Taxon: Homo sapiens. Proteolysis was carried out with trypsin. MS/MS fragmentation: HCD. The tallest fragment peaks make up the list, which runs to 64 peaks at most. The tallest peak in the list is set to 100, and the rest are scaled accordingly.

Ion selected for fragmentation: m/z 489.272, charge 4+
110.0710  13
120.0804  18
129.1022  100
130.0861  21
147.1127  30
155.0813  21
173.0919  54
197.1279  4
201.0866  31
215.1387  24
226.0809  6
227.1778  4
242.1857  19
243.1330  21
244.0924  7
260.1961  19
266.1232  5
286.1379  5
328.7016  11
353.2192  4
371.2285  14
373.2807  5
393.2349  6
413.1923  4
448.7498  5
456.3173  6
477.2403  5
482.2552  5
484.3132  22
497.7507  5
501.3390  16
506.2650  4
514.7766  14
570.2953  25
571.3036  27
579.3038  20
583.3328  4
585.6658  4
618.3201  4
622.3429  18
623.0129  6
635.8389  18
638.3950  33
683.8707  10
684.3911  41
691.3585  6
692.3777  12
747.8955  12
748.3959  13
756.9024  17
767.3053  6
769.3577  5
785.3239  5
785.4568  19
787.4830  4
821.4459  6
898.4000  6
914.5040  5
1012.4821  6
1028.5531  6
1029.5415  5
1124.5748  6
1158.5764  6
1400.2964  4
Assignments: [(110.0710, "imm. H"), (120.0804, "imm. F"), (129.1022, "y1-18"), (130.0861, "y1-17"), (147.1127, "y1"), (173.0919, "a2"), (201.0866, "b2"), (215.1387, "int(EL-28)"), (226.0809, "int(EN-18)"), (242.1857, "y2-18"), (243.1330, "int(EL)"), (244.0924, "int(EN)"), (260.1961, "y2"), (266.1232, "int(HQ)"), (353.2192, "int(ELK-18)"), (371.2285, "int(ELK)"), (373.2807, "y3"), (393.2349, "y6^2+"), (413.1923, "int(FHQ)"), (448.7498, "y7-18^2+"), (484.3132, "y4-17"), (501.3390, "y4"), (506.2650, "y8-17^2+"), (514.7766, "y8^2+"), (570.2953, "y9-18^2+"), (571.3036, "b5"), (579.3038, "y9^2+"), (635.8389, "y10^2+"), (638.3950, "y5"), (683.8707, "y11-17^2+"), (684.3911, "b6"), (692.3777, "y11^2+"), (747.8955, "y12-18^2+"), (748.3959, "y12-17^2+"), (756.9024, "y12^2+"), (785.4568, "y6"), (914.5040, "y7"), (1028.5531, "y8")]
Best hit: AELKELLENEFHQILK
Confidence: 99%
Modifications: none
Share of listed intensity explained: 81%
Cleavages seen: 13 of 15
Source protein: Hornerin (HRNR, Q86YZ3)
Residues: 31-46
Neutral mass: 1953.059 Da